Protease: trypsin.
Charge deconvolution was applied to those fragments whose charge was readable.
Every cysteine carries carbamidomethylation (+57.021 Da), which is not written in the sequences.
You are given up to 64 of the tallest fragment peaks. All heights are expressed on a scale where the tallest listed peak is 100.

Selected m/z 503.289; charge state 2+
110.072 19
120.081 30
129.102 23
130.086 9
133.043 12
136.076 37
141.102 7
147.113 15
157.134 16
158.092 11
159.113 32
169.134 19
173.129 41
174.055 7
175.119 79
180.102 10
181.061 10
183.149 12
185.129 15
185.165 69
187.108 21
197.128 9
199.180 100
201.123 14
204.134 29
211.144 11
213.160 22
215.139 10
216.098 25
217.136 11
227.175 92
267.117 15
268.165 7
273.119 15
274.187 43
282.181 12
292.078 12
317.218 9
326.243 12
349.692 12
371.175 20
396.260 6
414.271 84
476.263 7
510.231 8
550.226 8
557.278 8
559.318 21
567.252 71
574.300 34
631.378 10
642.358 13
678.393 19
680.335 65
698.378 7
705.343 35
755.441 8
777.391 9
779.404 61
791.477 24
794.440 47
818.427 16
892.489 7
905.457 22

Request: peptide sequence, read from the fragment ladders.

The precursor, m/z 503.289 with charge state 2+, has neutral mass 1004.563 Da.

Reading the y ions from the C-terminus, with water plus a proton (19.018) as the start:
y1 175.119: +156.101 = R
y 510.231: +335.112 = a gap (residues unknown)
y 567.252: +57.021 = G
y 680.335: +113.083 = L/I
y 779.404: +99.069 = V
y 892.489: +113.085 = L/I
The last y ion falls 113.08 short of MH+, which corresponds to L/I

b fragments, read from the N-terminus, starting with one proton (1.007):
b2 227.175: +226.168 = a gap consistent with L/I + L/I
b3 326.243: +99.068 = V

These steps get as far as LLVLG<gap 335.112>R, leaving the gaps open. Each L may be isoleucine.

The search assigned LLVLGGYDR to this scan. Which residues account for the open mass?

GYD weighs 335.112, for the gap of 335.112.
Its calculated mass is 1004.565 Da, and the precursor gives 1004.563.

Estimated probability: 99%
Ion assignments: 175.119 -> y1 | 510.231 -> y4 | 567.252 -> y5 | 680.335 -> y6 | 779.404 -> y7 | 892.489 -> y8 | 227.175 -> b2 | 326.243 -> b3 | 158.092 -> y1-NH3 | 273.119 -> y2-NH3 | 550.226 -> y5-NH3 | 199.180 -> a2 | 136.076 -> immonium Y